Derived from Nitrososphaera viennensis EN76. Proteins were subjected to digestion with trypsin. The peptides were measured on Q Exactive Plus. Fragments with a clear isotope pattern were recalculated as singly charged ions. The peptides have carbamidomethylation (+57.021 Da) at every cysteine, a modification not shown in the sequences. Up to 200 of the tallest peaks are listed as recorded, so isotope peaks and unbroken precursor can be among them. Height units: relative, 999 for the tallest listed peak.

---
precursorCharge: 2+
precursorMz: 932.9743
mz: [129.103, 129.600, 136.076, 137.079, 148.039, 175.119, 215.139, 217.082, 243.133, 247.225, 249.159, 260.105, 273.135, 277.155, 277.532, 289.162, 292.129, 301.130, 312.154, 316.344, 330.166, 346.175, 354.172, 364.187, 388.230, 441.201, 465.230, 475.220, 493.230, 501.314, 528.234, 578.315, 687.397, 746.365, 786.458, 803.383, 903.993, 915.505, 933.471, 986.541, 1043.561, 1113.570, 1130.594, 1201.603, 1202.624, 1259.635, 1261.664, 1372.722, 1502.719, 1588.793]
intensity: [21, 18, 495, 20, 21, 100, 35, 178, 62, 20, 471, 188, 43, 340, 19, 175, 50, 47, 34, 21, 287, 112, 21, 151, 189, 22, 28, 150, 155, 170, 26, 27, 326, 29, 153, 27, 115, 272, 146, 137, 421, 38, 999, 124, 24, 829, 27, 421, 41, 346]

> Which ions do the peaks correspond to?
{"175.119": "y1 +R", "289.162": "y2 +N", "388.230": "y3 +V", "501.314": "y4 +I", "687.397": "y5 +W", "786.458": "y6 +V", "915.505": "y7 +E", "986.541": "y8 +A", "1043.561": "y9 +G", "1130.594": "y10 +S", "1259.635": "y11 +E", "1372.722": "y12 +L", "1588.793": "y14 +SE", "277.155": "b2 +YL", "364.187": "b3 +S", "493.230": "b4 +E", "1113.570": "y10-NH3", "346.175": "b3-H2O", "475.220": "b4-H2O", "249.159": "a2", "215.139": "internal EL-CO", "217.082": "internal SE", "243.133": "internal EL", "312.154": "internal LSE-H2O", "330.166": "internal LSE", "136.076": "imm. Y", "137.079": "imm. Y M+1"}

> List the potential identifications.
YLSELESGAEVWIVNR
Confidence: 99%

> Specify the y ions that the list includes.
y1, y2, y3, y4, y5, y6, y7, y8, y9, y10, y11, y12 and y14.

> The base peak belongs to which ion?
For m/z 1130.594, the assignment is y10: the last 10 residues (SGAEVWIVNR), charge 1+.